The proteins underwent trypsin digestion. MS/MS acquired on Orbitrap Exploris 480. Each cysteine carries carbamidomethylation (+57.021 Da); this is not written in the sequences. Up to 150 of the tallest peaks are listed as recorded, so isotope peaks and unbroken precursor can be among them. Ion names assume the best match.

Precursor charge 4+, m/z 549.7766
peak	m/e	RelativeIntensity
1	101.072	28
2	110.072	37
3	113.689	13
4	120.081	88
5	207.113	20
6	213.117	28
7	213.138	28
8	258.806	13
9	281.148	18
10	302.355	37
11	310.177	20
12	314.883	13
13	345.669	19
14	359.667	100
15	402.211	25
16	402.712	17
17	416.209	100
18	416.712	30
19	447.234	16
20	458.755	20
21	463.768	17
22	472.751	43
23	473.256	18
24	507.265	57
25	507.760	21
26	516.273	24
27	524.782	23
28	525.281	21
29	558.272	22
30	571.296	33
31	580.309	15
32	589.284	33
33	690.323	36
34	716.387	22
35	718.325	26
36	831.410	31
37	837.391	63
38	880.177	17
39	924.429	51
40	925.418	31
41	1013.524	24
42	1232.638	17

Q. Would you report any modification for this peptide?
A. Yes. To report: cyclisation to pyroglutamate on the N-terminus.

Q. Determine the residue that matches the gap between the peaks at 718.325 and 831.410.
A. The observed gap, 113.085, agrees with the residue mass of leucine or isoleucine (L/I), 113.084.

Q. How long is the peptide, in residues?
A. Residue count: 18.

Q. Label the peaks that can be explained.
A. Imm-Q = 101.072, Imm-H = 110.072, Imm-F = 120.081, y2 = 310.177, y5++ = 345.669, b6++ = 359.667, b7++ = 416.209, b7++ isotope = 416.712, y3 = 447.234, b8++ = 472.751, b8++ isotope = 473.256, b9-H2O++ = 507.265, b9++ = 516.273, y4-NH3 = 558.272, b10-H2O++ = 571.296, b5 = 589.284, y5 = 690.323, b6 = 718.325, b7 = 831.410, y6 = 837.391, y7 = 924.429, b9-H2O = 1013.524

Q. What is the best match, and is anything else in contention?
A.
  (pyro)-QRPSHELLSQLSFDQHYK [0.99]

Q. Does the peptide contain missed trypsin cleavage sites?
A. Zero.